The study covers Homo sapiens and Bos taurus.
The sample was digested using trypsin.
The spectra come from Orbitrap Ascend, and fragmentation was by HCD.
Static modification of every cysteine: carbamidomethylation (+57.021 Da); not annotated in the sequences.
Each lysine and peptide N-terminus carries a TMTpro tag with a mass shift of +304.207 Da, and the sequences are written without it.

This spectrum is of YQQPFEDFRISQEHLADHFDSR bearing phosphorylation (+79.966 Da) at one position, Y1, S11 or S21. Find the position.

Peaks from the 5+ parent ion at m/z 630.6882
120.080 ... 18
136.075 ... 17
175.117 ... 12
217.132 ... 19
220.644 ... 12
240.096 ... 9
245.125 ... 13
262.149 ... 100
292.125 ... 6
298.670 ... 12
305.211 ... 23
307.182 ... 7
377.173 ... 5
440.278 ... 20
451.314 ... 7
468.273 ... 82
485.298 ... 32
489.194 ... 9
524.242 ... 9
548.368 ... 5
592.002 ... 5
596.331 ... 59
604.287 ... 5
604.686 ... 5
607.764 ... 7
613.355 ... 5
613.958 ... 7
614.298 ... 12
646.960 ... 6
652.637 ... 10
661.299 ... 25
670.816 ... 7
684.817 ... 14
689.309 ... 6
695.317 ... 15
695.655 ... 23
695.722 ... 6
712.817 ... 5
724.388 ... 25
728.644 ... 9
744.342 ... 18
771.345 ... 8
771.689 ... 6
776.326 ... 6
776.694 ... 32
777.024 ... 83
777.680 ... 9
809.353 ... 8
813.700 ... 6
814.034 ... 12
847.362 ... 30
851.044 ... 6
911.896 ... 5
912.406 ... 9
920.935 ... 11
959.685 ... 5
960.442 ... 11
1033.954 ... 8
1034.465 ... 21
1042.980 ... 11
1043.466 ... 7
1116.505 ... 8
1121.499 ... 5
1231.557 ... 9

Site = S11; peptide = YQQPFEDFRIS[+79.9663]QEHLADHFDSR. Checked against b1 at 468.273, b2 at 596.331 and b3 at 724.388: S11 fits, no fit for Y1. Placement on S11 fits y2 at 262.149, y5 at 661.299 and y7 at 847.362; placement on S21 does not.

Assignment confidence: 0.99
Ion assignments:
imm(F)	120.08
imm(Y)	136.08
y1	175.12
y2-NH3	245.13
y2	262.15
tag ion	305.21
y3	377.17
a1	440.28
b1	468.27
PFED internal	489.19
y4	524.24
b2	596.33
y5	661.30
b3	724.39
y6	776.33
y19³⁺	809.35
y7	847.36
y8	960.44